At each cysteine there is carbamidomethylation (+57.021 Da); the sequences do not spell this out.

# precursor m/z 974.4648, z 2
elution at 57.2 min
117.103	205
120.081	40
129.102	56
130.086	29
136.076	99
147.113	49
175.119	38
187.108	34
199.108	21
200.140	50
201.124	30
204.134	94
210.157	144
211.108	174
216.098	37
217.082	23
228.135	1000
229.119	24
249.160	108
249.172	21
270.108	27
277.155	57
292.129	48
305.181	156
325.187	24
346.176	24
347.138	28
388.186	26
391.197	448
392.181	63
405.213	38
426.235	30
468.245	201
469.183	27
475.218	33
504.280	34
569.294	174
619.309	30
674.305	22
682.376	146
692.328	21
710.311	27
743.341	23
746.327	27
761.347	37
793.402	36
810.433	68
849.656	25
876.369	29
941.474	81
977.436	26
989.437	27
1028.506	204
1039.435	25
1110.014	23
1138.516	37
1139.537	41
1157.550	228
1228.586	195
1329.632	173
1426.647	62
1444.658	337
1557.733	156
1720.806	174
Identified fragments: y1+ +K 147.113 | y2+ +G 204.134 | y3+ +T 305.181 | y4+ +Y 468.245 | y5+ +T 569.294 | y6+ +L 682.376 | y7+ +Q 810.433 | y8+ +M 941.474 | y9+ +S 1028.506 | y10+ +E 1157.550 | y11+ +A 1228.586 | y12+ +T 1329.632 | y13+ +D 1444.658 | y14+ +L 1557.733 | y15+ +Y 1720.806 | b2+ +VQ 228.135 | b3+ +Y 391.197 | b4+ +L 504.280 | b5+ +D 619.309 | b10+ 1138.516 | y1-H2O+ 129.102 | y1-NH3+ 130.086 | y2-NH3+ 187.108 | y7-NH3+ 793.402 | y10-H2O+ 1139.537 | y13-H2O+ 1426.647 | b2-NH3+ 211.108 | a2+ 200.140 | LD-CO internal 201.124 | DT internal 217.082 | LD internal 229.119 | YL-CO internal 249.160 | YL internal 277.155 | QY internal 292.129 | SMQ internal 347.138 | YLD internal 392.181 | QYL internal 405.213 | Y immonium 136.076
Proposed peptide: VQYLDTAESMQLTYTGK, probability 0.90
Formula: C85H134N20O30S; Explained intensity: 83%; Cleavages seen: 15 of 16; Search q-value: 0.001; Precursor neutral mass: 1946.915 Da

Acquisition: Proteins were cut into peptides with trypsin. Mass spectrometer: Q Exactive HF.